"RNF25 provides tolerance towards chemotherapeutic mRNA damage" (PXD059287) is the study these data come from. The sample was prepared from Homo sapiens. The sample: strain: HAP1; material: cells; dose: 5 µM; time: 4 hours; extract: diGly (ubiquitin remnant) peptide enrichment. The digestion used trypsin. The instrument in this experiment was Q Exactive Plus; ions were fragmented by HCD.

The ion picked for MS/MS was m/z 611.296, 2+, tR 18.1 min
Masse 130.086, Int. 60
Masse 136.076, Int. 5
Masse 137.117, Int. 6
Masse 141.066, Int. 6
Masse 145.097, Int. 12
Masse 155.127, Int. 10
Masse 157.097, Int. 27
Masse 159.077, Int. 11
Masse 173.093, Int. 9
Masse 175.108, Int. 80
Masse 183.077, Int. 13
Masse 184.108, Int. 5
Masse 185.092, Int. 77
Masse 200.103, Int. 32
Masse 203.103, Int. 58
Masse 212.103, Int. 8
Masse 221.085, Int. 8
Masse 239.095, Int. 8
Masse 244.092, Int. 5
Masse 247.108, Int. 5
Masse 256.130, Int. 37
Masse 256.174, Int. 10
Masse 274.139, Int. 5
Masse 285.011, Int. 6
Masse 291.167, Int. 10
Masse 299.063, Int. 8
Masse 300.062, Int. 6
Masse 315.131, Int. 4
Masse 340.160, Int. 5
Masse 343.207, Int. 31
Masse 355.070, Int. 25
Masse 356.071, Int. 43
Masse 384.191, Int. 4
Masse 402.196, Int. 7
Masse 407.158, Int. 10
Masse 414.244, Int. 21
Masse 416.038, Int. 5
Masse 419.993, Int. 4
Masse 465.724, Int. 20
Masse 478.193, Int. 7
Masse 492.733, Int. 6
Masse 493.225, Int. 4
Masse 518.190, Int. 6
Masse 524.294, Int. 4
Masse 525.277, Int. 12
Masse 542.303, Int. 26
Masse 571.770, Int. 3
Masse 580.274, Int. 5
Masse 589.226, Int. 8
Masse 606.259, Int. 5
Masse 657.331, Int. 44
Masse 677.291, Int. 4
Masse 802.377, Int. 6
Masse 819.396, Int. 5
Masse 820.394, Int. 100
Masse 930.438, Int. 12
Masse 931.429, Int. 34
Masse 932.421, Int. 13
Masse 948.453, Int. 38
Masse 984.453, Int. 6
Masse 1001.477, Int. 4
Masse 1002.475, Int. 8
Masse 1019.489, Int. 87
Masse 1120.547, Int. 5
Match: TTAQYDQASTK(+8) (prob. 0.99)
Modifications: a heavy SILAC label on K11; Share of listed intensity explained: 72%; Bonds covered: 10 of 10; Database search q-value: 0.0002; Protein match: Centromere protein F (CENPF, P49454); Position in protein: 346-356; Species: Homo sapiens; Order taken from the database: none
Marked peaks: y7 820.394, y9 1019.489, a2 175.108, b2-H2O 185.092, b2 203.103, y6 657.331, y8 948.453, b3-H2O 256.130, y8-NH3 931.429, int. AQ 200.103, y3 343.207, y5 542.303, y4 414.244, y8-H2O 2+ 465.724, int. TA-CO 145.097, y8-H2O 930.438, y5-NH3 525.277, int. AS 159.077, y2 256.174, int. QYD 407.158, y1 155.127, int. TA 173.093, b4 402.196, int. AQYD 478.193, y1-H2O 137.117, y7-H2O 802.377, int. AS-H2O 141.066, b3 274.139, int. DQ 244.092, y10 1120.547, imm(Y) 136.076, y9-H2O 1001.477, y5-H2O 524.294, int. DQA 315.131, b4-H2O 384.191